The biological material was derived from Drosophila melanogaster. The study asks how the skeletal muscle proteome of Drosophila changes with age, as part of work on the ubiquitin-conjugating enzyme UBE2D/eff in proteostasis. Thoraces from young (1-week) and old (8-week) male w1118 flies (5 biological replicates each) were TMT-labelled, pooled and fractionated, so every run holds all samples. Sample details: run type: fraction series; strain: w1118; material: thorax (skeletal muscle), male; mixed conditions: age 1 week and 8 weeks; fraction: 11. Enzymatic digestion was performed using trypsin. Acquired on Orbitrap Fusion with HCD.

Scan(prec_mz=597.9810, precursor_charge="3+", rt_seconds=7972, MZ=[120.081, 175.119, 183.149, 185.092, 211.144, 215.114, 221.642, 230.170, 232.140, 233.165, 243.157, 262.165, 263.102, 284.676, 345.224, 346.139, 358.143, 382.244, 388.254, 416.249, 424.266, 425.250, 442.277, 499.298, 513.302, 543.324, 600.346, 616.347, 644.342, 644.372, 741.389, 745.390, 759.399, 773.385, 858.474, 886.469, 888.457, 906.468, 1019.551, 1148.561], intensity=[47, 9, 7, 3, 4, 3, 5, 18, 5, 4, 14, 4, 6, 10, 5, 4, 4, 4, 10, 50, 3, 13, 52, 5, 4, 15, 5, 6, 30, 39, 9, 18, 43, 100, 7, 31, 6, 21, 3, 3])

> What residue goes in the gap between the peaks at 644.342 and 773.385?
Gap 129.043: glutamate (E), residue mass 129.043.

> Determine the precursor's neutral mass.
1790.921 Da, which is the difference m/z − 1.00728 multiplied by 3.

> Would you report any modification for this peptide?
Yes, the following: a TMT 6/10/11-plex tag on the N-terminus.

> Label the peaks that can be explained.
[(120.081, "Imm-F"), (175.119, "y1+"), (183.149, "int(PL-CO)"), (211.144, "int(PL)"), (215.114, "y2-NH3+"), (221.642, "y4++"), (230.170, "intact tag"), (232.140, "y2+"), (263.102, "int(FD)"), (345.224, "y3+"), (358.143, "int(PME)"), (388.254, "a1+"), (416.249, "b1+"), (424.266, "y4-H2O+"), (425.250, "y4-NH3+"), (442.277, "y4+"), (513.302, "b2+"), (543.324, "y5+"), (616.347, "a3+"), (644.342, "b3+"), (644.372, "y6+"), (741.389, "y7-H2O+"), (745.390, "a4+"), (759.399, "y7+"), (773.385, "b4+"), (858.474, "a5+"), (886.469, "b5+"), (888.457, "y8-H2O+"), (906.468, "y8+"), (1019.551, "y9+"), (1148.561, "b7+")]

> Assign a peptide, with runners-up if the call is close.
[TMT6plex]-WPMELFDTTPLGR - firm, 99%